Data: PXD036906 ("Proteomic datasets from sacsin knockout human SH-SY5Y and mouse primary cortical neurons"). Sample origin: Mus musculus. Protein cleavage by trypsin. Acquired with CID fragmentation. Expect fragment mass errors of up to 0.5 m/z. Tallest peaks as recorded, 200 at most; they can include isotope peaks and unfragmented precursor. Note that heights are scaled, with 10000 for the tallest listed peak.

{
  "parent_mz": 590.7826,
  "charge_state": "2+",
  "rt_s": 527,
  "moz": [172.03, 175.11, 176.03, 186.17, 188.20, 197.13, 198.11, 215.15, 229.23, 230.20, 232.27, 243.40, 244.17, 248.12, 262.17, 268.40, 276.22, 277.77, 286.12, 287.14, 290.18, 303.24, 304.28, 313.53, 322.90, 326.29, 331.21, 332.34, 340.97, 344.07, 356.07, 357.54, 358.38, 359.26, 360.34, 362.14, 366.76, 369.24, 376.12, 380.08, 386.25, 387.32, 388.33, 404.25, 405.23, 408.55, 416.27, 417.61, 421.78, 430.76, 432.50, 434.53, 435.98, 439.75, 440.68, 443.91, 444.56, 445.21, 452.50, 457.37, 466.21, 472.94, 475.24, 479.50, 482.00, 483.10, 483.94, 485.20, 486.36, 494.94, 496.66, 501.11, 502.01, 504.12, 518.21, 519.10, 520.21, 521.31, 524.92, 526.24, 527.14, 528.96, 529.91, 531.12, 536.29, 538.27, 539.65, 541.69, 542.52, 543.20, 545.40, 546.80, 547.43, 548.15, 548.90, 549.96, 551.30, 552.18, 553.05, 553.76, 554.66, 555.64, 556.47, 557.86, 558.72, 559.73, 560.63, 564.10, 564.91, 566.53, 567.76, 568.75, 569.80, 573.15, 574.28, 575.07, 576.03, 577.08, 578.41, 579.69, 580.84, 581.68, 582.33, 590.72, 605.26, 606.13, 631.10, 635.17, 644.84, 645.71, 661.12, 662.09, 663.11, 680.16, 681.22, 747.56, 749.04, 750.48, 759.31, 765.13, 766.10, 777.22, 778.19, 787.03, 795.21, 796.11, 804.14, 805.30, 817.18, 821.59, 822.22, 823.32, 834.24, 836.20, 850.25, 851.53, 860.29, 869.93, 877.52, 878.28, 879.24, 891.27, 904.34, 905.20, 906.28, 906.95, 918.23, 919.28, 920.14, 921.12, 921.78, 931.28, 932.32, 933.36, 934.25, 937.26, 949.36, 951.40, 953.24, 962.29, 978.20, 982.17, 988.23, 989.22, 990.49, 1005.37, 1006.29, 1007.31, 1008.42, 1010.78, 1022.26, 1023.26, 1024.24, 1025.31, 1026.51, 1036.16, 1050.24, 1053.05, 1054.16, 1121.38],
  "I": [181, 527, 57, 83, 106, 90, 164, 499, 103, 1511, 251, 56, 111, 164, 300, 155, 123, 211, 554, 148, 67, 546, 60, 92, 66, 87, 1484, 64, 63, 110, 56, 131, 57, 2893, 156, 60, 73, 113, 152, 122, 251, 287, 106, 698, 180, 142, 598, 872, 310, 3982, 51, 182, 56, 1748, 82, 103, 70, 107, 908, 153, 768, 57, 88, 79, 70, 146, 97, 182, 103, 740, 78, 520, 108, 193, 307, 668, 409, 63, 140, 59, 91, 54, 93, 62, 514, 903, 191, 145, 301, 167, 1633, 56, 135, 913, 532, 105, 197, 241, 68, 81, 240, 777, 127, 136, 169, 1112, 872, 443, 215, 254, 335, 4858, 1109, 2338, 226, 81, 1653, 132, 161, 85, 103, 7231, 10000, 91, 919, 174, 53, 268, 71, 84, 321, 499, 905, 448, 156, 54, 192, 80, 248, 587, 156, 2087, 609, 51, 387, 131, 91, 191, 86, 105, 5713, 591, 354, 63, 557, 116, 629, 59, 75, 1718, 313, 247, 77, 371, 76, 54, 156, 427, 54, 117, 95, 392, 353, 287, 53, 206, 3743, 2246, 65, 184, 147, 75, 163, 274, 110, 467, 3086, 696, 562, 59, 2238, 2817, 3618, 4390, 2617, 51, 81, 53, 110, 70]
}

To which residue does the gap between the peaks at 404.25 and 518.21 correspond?
gap=113.96; residue=asparagine (N); residue mass=114.04

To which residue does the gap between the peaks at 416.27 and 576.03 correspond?
The gap equals 159.76 and corresponds to cysteine (C) with carbamidomethylation, which has a residue mass of 160.03.

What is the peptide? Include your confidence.
[TMT6plex]-EGC[Carbamidomethyl]SNTAGR, 99%

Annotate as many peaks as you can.
y1 = 175.11; y4 = 404.25; y5 = 518.21; y6 = 605.26; y7 = 765.13; y8 = 822.22; b1 = 359.26; b2 = 416.27; b3 = 576.03; b4 = 663.11; b5 = 777.22; b6 = 878.28; b7 = 949.36; b8 = 1006.29; y3-17 = 286.12; y5-17 = 501.11; b5-18 = 759.31; b6-18 = 860.29; b7-18 = 931.28; b8-17 = 989.22; a1 = 331.21; a3 = 548.15; a4 = 635.17; a6 = 850.25; precursor-18^2 = 581.68; b1 iso1 = 360.34; y4 iso1 = 405.23; y5-17 iso1 = 502.01; b3 iso1 = 577.08; y6 iso1 = 606.13; y7 iso1 = 766.10; b5 iso1 = 778.19; y8 iso1 = 823.32; b6 iso1 = 879.24; b8 iso1 = 1007.31

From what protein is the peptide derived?
Cysteine/serine-rich nuclear protein 3 (Csrnp3, P59055), residues 260 to 268.

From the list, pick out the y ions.
y1, y4, y5, y6, y7 and y8.

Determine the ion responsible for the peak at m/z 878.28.
m/z: 878.28 | Ion: b6 | Description: the first 6 residues (EGCSNT), charge 1+